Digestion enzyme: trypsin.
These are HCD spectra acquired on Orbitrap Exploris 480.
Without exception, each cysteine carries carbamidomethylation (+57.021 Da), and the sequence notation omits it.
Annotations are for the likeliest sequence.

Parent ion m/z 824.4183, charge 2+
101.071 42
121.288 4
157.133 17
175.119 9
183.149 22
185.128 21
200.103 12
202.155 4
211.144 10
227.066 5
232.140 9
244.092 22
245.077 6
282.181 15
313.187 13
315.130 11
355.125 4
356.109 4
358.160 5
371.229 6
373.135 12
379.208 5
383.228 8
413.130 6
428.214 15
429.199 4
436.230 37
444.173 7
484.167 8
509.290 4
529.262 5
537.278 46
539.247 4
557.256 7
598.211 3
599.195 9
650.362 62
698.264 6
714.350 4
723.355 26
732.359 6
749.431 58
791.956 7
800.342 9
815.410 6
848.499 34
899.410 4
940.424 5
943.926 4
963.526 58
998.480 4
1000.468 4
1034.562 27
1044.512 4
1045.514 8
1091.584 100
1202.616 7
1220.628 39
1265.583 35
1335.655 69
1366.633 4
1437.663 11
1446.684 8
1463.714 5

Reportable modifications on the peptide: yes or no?
The answer is no.

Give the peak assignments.
y1 +R 175.119
y2 +G 232.140
y3 +F 379.208
y4 +G 436.230
y5 +T 537.278
y6 +L 650.362
y7 +V 749.431
y8 +V 848.499
y9 +D 963.526
y10 +A 1034.562
y11 +G 1091.584
y12 +E 1220.628
y13 +D 1335.655
y14 +Q 1463.714
y14++ 732.359
b2 +LA 185.128
b3 +Q 313.187
b4 +D 428.214
b5 +E 557.256
b8 +GAD 800.342
b9 +V 899.410
b10 +V 998.480
y12-H2O 1202.616
y14-NH3 1446.684
y14-H2O++ 723.355
b5-H2O 539.247
a2 157.133
a5 529.262
prec-H2O++ 815.410
int(AQ) 200.103
int(DE-H2O) 227.066
int(QD) 244.092
int(DE) 245.077
int(AQD) 315.130
int(QDE-H2O) 355.125
int(VLTG) 371.229
int(QDE) 373.135
int(AQDE) 444.173
imm(Q) 101.071

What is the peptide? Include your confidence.
LAQDEGADVVLTGFGR (0.99)

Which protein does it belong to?
Enoyl-[acyl-carrier-protein] reductase [NADH] (fabI, D6BBL6, Streptomyces albidoflavus), residues 28 to 43.

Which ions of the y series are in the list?
y1, y2, y3, y4, y5, y6, y7, y8, y9, y10, y11, y12, y13 and y14.

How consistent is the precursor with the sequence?
Compared with the calculated m/z (824.4205), the error amounts to -2.6 ppm.

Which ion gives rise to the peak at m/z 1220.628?
The peak at m/z 1220.628 comes from y12, that is, the last 12 residues (EGADVVLTGFGR), charge 1+.